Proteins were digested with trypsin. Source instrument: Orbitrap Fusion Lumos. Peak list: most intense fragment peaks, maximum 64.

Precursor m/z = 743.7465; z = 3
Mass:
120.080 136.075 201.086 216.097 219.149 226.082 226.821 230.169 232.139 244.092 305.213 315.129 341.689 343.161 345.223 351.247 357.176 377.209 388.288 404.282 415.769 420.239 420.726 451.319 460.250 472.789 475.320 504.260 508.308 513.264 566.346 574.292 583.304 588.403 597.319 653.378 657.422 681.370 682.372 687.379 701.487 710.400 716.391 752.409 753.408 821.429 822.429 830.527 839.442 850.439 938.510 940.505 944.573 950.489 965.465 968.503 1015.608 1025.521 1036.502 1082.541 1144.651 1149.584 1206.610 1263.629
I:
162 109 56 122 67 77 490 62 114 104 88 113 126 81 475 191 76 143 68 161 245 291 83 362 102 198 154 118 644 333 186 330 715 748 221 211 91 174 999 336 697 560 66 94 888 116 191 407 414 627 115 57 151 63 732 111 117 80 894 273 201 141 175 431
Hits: {"[TMTpro]-VALIENAEFVEGSDK[TMTpro]": "very strong"}
Molecular formula: C87[13C]14H163N19[15N]4O32 | Bond coverage: 14 of 14 | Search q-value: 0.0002
Annotated peaks:
451.319 y1 +K[TMTpro]
566.346 y2 +D
653.378 y3 +S
710.400 y4 +G
839.442 y5 +E
938.510 y6 +V
404.282 b1 +[TMTpro]-V
475.320 b2 +A
588.403 b3 +L
701.487 b4 +I
830.527 b5 +E
944.573 b6 +N
1015.608 b7 +A
1144.651 b8 +E
315.129 ENA internal
357.176 IEN internal
120.080 immonium F
305.213 tag ion
Probably mixed in: [TMTpro]-DYVASQGGLADYINDIGR, 3+, precursor 744.38. Ions: y2 232.139, y3 345.223, y4 460.250, y5 574.292, b2 583.304, b3 682.372, y6 687.379, b4 753.408, y7 850.439, y8 965.465, b6 968.503, b7 1025.521, y9 1036.502, b8 1082.541, y10 1149.584, y11 1206.610, y12 1263.629